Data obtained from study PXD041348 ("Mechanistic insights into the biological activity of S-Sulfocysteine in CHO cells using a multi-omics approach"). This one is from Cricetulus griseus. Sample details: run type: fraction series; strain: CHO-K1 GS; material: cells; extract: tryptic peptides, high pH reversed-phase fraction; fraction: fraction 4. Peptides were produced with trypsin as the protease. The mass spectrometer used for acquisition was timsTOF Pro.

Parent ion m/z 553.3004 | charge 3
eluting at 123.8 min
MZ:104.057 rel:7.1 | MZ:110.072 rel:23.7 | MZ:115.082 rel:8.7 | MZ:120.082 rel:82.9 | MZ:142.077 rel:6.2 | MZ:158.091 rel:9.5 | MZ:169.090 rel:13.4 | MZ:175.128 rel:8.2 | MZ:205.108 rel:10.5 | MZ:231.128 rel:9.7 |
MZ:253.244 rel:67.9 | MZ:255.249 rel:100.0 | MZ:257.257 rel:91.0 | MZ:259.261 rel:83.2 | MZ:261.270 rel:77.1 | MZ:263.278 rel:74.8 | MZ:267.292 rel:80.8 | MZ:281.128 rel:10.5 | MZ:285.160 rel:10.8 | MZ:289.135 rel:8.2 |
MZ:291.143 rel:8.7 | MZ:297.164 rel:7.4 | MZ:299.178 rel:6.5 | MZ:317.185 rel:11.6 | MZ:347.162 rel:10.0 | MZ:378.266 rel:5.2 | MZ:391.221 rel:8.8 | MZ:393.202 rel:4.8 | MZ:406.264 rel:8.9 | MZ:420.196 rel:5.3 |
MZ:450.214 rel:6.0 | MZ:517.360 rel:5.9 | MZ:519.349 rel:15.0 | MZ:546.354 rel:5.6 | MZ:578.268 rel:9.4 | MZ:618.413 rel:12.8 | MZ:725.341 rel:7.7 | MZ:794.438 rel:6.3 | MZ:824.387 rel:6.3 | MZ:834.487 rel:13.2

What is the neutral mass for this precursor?
Neutral mass = 3 × (m/z − 1.00728) = 1656.879 Da.

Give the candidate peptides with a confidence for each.
- (tmtpro)-TIVTDVFQGSMR 99%

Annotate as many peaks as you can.
450.21 = y4, 578.27 = y5, 725.34 = y6, 406.26 = b1, 519.35 = b2, 618.41 = b3, 834.49 = b5, 158.09 = y1-NH3, 289.14 = y2-NH3, 281.13 = y5-NH3^2+, 378.27 = a1, 120.08 = Imm-F

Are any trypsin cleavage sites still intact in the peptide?
None present.

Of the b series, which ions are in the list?
b1, b2, b3 and b5.

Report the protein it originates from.
Ubiquitin carboxyl-terminal hydrolase 39 (Usp39, G3HPY5), residues 342 to 353.

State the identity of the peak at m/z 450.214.
The ion at m/z 450.214 is y4, corresponding to the last 4 residues (GSMR), charge 1+.